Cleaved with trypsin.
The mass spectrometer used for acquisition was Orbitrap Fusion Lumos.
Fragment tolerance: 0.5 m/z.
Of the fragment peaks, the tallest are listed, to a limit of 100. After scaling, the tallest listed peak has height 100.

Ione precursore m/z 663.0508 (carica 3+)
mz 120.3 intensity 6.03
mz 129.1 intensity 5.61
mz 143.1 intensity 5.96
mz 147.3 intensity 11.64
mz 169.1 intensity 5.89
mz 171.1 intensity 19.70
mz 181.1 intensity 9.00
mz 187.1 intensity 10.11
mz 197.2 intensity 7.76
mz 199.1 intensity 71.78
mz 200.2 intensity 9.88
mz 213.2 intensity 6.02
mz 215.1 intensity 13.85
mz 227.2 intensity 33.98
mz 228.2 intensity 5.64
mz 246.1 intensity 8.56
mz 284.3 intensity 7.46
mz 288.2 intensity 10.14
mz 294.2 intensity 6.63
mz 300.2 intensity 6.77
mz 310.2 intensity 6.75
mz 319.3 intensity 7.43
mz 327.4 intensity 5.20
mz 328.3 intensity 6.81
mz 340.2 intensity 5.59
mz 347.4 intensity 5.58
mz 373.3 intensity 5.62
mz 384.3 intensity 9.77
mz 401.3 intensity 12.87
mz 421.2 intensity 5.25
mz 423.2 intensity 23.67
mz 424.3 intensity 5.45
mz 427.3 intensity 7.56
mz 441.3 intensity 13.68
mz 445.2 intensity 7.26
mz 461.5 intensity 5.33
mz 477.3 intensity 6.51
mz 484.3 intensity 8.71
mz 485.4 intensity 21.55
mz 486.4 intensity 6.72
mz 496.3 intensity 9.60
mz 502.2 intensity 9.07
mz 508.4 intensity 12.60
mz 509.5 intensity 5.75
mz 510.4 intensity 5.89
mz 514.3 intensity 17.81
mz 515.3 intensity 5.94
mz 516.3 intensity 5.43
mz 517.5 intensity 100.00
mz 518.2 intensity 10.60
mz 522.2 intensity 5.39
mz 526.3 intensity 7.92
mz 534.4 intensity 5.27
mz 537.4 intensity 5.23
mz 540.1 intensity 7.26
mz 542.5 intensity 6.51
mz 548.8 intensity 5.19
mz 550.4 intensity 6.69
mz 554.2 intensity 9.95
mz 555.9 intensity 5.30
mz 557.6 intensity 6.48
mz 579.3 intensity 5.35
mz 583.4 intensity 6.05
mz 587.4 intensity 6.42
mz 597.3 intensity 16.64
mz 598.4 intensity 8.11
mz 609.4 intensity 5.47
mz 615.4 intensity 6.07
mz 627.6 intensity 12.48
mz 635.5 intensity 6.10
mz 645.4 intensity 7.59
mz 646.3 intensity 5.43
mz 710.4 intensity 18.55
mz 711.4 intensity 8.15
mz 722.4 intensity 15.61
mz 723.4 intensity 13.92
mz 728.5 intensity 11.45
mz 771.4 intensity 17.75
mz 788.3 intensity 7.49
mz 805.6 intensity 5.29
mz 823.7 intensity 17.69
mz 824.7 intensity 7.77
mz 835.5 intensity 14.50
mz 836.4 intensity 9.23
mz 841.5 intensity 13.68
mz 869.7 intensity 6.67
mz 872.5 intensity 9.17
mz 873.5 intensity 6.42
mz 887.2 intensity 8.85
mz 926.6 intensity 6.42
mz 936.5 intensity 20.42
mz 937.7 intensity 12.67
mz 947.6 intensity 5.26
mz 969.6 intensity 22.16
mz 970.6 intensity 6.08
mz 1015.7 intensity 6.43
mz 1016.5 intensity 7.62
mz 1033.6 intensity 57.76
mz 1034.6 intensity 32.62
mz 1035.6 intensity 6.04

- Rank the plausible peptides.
  LIITITEGIPTLDM(ox)LTVK
How sure: 0.99

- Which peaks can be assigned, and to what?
  246.1: y2
347.4: y3
722.4: y6
835.5: y7
936.5: y8
1033.6: y9
517.5: y9^2
227.2: b2
340.2: b3
441.3: b4
841.5: b8
129.1: y1-H2O
508.4: y9-H2O^2
423.2: b4-H2O
199.1: a2
424.3: b4-H2O isotope
836.4: y7 isotope
1034.6: y9 isotope

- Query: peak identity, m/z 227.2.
  The peak at m/z 227.2 is the ion b2, which here means the first 2 residues (LI), charge 1+.